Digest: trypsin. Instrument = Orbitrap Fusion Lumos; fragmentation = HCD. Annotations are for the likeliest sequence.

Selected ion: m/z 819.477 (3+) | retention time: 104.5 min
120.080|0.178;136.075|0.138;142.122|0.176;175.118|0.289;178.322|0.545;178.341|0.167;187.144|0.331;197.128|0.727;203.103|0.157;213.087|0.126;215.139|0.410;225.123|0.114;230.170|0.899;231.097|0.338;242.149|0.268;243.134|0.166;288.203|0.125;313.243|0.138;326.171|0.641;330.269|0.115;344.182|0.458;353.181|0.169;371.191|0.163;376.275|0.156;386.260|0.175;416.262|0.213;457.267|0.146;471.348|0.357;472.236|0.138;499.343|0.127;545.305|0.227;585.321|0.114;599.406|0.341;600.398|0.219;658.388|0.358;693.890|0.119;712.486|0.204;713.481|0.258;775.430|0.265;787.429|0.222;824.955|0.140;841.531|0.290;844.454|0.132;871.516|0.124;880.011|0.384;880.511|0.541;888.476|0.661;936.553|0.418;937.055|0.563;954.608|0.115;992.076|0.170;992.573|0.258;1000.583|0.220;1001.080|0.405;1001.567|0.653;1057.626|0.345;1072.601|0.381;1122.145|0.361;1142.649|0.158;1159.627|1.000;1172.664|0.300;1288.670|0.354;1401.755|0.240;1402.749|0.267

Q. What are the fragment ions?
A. 175.12 is y1, 288.20 is y2, 416.26 is y3, 545.31 is y4, 658.39 is y5, 787.43 is y6, 888.48 is y7, 1001.57 is y8, 1072.60 is y9, 1159.63 is y10, 1288.67 is y11, 1401.76 is y12, 880.01 is y13^2, 936.55 is y14^2, 1000.58 is y15^2, 215.14 is b2, 344.18 is b3, 457.27 is b4, 585.32 is b5, 992.08 is y15-17^2, 197.13 is b2-18, 326.17 is b3-18, 187.14 is a2, 203.10 is int. TE-28, 213.09 is int. TE-18, 225.12 is int. EL-18, 231.10 is int. TE, 242.15 is int. LQ, 243.13 is int. EL, 353.18 is int. ELQ-18, 371.19 is int. ELQ, 471.35 is int. LK[TMT6plex], 472.24 is int. TELQ, 599.41 is int. QLK[TMT6plex], 712.49 is int. LQLK[TMT6plex], 230.17 is whole tag, 880.51 is y13^2 M+1, 937.06 is y14^2 M+1, 992.57 is y15-17^2 M+1, 1001.08 is y15^2 M+1, 1402.75 is y12 M+1

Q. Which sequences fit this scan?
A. ITELQLK[TMT6plex]LESALTELEQLR (confidence 0.99)

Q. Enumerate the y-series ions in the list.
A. y1, y2, y3, y4, y5, y6, y7, y8, y9, y10, y11, y12, y13, y14 and y15.